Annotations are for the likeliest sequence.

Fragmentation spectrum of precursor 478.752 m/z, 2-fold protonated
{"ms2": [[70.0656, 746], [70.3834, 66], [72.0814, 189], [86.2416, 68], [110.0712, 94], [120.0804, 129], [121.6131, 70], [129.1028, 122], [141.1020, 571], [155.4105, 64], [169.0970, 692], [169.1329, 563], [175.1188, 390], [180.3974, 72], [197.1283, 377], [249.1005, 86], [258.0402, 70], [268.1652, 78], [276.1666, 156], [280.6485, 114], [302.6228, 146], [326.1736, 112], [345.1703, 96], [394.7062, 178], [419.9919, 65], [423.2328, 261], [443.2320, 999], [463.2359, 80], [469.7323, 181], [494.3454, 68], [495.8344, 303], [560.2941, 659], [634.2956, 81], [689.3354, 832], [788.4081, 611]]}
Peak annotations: y1 (175.1188) | y2 (276.1666) | y3 (423.2328) | y4 (560.2941) | y4++ (280.6485) | y5 (689.3354) | y5++ (345.1703) | y6 (788.4081) | y6++ (394.7062) | y7++ (443.2320) | b2 (169.0970) | b3 (268.1652) | a2 (141.1020) | internal PV-CO (169.1329) | internal PV (197.1283) | internal PVE (326.1736) | immonium P (70.0656) | immonium V (72.0814) | immonium H (110.0712) | immonium F (120.0804)
Proposed peptide: APVEHFTR (0.99)
Modifications: none
Calculated monoisotopic mass: 955.4876 Da
Backbone bonds with an ion: 7 of 7
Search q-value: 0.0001
Organism: Aspergillus brasiliensis
Neutral mass: 955.489 Da
Order not fixed by the main ion series: none

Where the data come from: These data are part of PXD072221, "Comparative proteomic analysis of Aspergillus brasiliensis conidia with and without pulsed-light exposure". Sample organism: Aspergillus brasiliensis CBS 101740. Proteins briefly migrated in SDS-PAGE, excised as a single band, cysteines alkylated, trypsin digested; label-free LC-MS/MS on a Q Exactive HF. Experimental condition: strain: CBS 101740; material: conidia; treatment: pulsed light; dose: 1.24 J/cm2. The proteins were cleaved with trypsin. Run on Q Exactive HF.